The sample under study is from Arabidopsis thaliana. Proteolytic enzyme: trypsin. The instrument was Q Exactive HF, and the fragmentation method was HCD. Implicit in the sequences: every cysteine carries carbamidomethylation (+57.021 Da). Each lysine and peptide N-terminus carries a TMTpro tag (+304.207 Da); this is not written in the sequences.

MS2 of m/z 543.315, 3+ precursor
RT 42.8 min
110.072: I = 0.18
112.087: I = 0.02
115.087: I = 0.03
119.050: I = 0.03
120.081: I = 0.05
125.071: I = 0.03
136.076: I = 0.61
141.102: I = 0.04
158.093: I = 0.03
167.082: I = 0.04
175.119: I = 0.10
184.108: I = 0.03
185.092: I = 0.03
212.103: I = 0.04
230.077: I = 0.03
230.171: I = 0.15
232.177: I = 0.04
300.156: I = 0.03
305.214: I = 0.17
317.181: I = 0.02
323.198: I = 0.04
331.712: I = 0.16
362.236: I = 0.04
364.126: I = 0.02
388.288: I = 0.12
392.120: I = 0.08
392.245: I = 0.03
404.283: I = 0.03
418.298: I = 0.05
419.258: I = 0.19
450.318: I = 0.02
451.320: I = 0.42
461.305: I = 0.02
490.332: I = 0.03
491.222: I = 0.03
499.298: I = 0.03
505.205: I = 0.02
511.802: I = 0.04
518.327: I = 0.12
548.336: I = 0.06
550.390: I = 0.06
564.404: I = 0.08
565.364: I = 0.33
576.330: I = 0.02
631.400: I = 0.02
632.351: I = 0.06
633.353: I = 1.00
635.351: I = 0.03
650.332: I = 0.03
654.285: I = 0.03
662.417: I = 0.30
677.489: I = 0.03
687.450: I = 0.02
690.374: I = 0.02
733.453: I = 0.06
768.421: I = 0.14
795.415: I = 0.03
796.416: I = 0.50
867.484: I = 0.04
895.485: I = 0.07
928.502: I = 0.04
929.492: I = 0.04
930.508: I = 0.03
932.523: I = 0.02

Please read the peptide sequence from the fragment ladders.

A precursor at m/z 543.315 with charge 3+ means a neutral mass of 1626.923 Da.

With water plus a proton (19.018) as the starting point, the y ladder from the C-terminus reads:
y1 451.320: +432.302 = K(+304.21)
y2 565.364: +114.044 = N
y3 662.417: +97.053 = P
y4 733.453: +71.036 = A
From the final y ion to the whole peptide (MH+): 894.48 = a stretch of undetermined residues

Start at 1.007 (a proton) and follow the b series from the N-terminus:
b1 419.258: +418.251 = N with the terminal +304.21
b2 518.327: +99.069 = V
b3 633.353: +115.026 = D
b4 796.416: +163.063 = Y
b5 895.485: +99.069 = V

With a calculated mass of 1626.923 Da, NVDYVAPNK is the matched peptide.

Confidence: high
Assignments:
451.320	y1
565.364	y2
662.417	y3
331.712	y3²⁺
733.453	y4
419.258	b1
518.327	b2
633.353	b3
796.416	b4
895.485	b5
548.336	y2-NH3
323.198	y3-NH3²⁺
490.332	a2
768.421	a4
867.484	a5
184.108	int PN-CO
212.103	int PN
136.076	Y immonium
305.214	whole tag